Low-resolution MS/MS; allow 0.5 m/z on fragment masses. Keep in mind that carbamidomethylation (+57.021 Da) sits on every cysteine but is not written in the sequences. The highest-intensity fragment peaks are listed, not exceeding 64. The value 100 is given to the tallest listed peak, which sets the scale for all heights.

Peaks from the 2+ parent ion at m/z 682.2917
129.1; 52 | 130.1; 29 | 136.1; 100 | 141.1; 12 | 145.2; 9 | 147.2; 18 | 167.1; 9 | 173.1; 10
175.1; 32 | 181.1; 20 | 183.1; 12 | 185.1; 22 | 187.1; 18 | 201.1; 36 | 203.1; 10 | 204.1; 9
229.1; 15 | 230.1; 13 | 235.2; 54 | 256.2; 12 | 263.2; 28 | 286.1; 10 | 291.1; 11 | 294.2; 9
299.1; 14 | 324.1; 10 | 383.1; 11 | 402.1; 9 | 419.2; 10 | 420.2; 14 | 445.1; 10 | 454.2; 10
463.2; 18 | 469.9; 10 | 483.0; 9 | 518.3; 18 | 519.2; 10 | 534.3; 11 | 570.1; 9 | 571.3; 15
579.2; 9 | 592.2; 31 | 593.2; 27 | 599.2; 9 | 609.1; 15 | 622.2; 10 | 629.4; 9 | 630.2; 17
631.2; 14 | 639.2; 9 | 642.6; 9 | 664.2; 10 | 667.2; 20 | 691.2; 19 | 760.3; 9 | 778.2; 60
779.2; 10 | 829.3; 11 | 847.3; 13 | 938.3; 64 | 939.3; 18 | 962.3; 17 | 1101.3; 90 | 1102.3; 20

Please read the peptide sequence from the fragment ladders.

A precursor at m/z 682.2917 with charge 2+ means a neutral mass of 1362.569 Da.

y ladder, starting at 19.018 for water plus a proton, read from the C-terminus:
y1 175.1: +156.1 = R
y3 463.2: +288.1 = a gap that may be C(+57.02) + K/Q (this step gives no order)
y4 592.2: +129.0 = E
y5 691.2: +99.0 = V
y6 778.2: +87.0 = S
y7 938.3: +160.1 = C(+57.02)
y8 1101.3: +163.0 = Y
Subtracting the last y ion from MH+: 262.3 = a gap that may be D + F, or D + M(+15.99), or M + M, or V + Y (this step gives no order)

These steps get as far as {262.3}YCSVE{288.1}R, leaving the gaps open.

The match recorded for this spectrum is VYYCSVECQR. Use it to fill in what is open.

VY accounts for the 262.3 gap (calc. 262.132).
C(+57.02)Q accounts for the 288.1 gap (calc. 288.089).
Its calculated mass is 1362.570 Da, and the precursor gives 1362.569.

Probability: 99%
Peak assignments:
Imm-Y 136.1
y_1 175.1
a_2 235.2
b_2 263.2
y_2-NH3 286.1
y_3-H2O 445.1
y_3 463.2
y_7++ 469.9
y_4 592.2
y_5 691.2
y_6-H2O 760.3
y_6 778.2
y_6 isotope 779.2
y_7 938.3
y_7 isotope 939.3
y_8 1101.3
y_8 isotope 1102.3